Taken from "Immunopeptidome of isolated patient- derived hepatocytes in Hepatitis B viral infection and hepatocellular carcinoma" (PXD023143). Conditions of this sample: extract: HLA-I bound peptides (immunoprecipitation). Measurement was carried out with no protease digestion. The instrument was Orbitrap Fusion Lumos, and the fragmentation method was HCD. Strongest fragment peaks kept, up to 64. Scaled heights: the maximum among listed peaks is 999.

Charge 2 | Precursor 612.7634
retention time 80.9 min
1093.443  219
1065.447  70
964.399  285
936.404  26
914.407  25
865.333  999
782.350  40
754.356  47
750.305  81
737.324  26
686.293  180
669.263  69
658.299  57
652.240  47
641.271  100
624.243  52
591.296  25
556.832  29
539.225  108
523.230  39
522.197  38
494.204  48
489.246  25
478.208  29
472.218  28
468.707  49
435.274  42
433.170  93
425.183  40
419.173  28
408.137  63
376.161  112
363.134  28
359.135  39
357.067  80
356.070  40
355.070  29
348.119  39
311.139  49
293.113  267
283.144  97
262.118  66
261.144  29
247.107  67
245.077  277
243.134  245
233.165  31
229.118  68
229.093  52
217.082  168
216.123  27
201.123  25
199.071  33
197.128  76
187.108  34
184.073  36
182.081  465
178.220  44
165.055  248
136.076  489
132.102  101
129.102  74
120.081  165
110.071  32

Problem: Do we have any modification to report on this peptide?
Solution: The answer is no.

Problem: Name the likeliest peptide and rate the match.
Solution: YFNNFIDEY (prob. 0.99)

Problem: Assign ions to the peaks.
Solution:
182.08: y1 +Y
311.14: b2 +YF
425.18: b3 +N
539.23: b4 +N
686.29: b5 +F
914.41: b7 +ID
293.11: y2-H2O
408.14: y3-H2O
522.20: b4-NH3
669.26: b5-NH3
782.35: b6-NH3
283.14: a2
658.30: a5
376.16: int(FNN)
489.25: int(NNFI)
523.23: int(FNNF)
120.08: imm F
136.08: imm Y

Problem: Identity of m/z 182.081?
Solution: mz=182.081; ion=y1; description=the last residue (Y), charge 1+

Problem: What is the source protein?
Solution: Cholinephosphotransferase 1 (CHPT1, Q8WUD6), residues 340 to 348.

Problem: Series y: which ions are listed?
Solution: y1.